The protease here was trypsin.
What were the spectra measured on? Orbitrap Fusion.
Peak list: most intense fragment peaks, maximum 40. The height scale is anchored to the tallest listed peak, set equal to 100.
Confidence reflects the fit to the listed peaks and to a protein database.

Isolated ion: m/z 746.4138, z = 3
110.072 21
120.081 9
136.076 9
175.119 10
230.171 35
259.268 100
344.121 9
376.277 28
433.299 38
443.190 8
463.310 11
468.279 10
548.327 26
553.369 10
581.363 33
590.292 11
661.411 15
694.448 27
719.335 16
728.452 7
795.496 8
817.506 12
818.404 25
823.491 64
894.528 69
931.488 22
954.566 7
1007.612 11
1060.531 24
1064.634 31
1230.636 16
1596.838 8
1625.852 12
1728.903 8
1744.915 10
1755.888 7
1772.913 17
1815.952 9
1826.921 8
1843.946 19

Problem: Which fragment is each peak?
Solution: [(175.12, "y1 +R"), (590.29, "y5"), (719.34, "y6 +E"), (818.40, "y7 +V"), (931.49, "y8 +I"), (1060.53, "y9 +E"), (1230.64, "y11 +GI"), (468.28, "b2 +(tmt)-HT"), (581.36, "b3 +L"), (694.45, "b4 +L"), (823.49, "b5 +E"), (894.53, "b6 +A"), (1007.61, "b7 +L"), (1064.63, "b8 +G"), (553.37, "a3"), (795.50, "a5"), (110.07, "immonium H"), (230.17, "tag ion")]

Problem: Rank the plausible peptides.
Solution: (tmt)-HTLLEALGIEIVENTAER - almost certain, 99%